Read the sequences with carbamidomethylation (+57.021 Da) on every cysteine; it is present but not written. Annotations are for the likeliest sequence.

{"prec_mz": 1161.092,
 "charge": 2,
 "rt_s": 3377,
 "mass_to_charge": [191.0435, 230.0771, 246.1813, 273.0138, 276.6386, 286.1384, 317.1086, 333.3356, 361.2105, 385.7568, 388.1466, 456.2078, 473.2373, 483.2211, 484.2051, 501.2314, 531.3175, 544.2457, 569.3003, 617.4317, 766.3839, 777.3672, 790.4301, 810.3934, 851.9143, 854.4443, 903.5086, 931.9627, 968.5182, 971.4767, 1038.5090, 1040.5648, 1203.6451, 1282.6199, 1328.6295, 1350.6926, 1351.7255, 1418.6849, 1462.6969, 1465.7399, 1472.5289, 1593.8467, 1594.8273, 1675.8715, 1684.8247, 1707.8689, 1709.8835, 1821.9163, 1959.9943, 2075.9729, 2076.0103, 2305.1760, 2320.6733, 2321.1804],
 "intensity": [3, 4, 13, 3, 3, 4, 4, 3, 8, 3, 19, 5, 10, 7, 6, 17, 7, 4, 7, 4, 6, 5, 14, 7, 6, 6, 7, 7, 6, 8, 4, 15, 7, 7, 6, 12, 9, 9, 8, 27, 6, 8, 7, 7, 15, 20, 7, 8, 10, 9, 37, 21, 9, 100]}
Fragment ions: {"y2 +VK": 246.1813, "y3 +D": 361.2105, "y5 +AV": 531.3175, "y8 +STA": 790.4301, "y9 +L": 903.5086, "y10 +H": 1040.5648, "y11 +Y": 1203.6451, "y12 +F": 1350.6926, "y13 +D": 1465.7399, "y14 +K": 1593.8467, "y15 +N": 1707.8689, "y15++": 854.4443, "b4": 388.1466, "b5 +L": 501.2314, "b9": 971.4767, "b12 +FYH": 1418.6849, "b13++ +L": 766.3839, "b19": 2076.0103, "b19++": 1038.5090, "b5-H2O": 483.2211, "b5-NH3": 484.2051, "b15-NH3++": 851.9143, "a5": 473.2373, "p": 2321.1804, "internal ND": 230.0771, "internal AVD": 286.1384, "internal SND": 317.1086}
Candidate peptides: {"ASNDLINKDFYHLSTAAVDVK": "99%"}
Elemental formula: C103H161N27O34; Calculated monoisotopic mass: 2320.1699 Da; Cleavages seen: 13 of 20; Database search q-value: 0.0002; Species: Candida albicans; Neutral mass: 2320.169 Da

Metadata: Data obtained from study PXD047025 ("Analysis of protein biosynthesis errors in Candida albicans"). In terms of species, the sample is from Candida albicans. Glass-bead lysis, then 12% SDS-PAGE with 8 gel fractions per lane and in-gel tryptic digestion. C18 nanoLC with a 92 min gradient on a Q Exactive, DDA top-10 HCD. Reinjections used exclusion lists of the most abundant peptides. Recorded for this sample: strain: T0; genotype: wild type; material: cells; medium: YPD; time: exponential phase (OD 1.0-1.5). The peptides come from proteins digested with trypsin. Mass spectrometer: Q Exactive.